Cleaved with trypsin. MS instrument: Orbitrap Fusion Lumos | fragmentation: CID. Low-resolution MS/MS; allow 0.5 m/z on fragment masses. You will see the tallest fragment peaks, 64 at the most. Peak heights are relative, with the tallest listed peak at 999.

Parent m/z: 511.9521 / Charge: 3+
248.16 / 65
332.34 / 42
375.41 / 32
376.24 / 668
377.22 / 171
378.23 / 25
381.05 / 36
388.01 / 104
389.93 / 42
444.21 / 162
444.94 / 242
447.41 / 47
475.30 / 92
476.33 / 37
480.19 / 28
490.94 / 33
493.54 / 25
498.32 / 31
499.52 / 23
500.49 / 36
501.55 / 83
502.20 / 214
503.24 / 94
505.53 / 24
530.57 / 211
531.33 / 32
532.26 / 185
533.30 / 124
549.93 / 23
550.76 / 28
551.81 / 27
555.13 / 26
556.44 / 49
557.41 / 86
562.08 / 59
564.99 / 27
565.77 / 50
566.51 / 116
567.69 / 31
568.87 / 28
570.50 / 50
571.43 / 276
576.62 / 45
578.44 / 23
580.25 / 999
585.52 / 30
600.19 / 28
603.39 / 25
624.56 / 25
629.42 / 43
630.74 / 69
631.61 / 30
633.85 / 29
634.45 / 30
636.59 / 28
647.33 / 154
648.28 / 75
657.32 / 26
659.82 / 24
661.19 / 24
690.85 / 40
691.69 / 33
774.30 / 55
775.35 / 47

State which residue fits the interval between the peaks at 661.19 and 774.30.
The gap comes to 113.11. The residue that fits is leucine or isoleucine (L/I), residue mass 113.08.

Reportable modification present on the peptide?
Yes, a TMT 6/10/11-plex tag on K12.

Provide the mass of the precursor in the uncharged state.
1532.834 Da. Working: subtract the proton mass 1.00728 from the m/z, then multiply by 3.

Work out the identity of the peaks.
376.24 is y1; 475.30 is y2; 532.26 is y3; 647.33 is y4; 661.19 is b6; 774.30 is b7; 388.01 is b7 2+; 444.21 is b8 2+; 501.55 is b9 2+; 530.57 is b10 2+; 580.25 is b11 2+; 377.22 is y1 13C; 476.33 is y2 13C; 648.28 is y4 13C

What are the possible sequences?
1) HHGTPMLLDGVK(+229.16) (confidence 0.99)

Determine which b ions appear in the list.
b6, b7, b8, b9, b10 and b11.

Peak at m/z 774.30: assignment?
Ion b7 is the peak at m/z 774.30: the first 7 residues (HHGTPML), charge 1+.

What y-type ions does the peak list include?
y1, y2, y3 and y4.

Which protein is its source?
Adipose-secreted signaling protein (ADISSP, Q9GZN8), residues 144 to 155.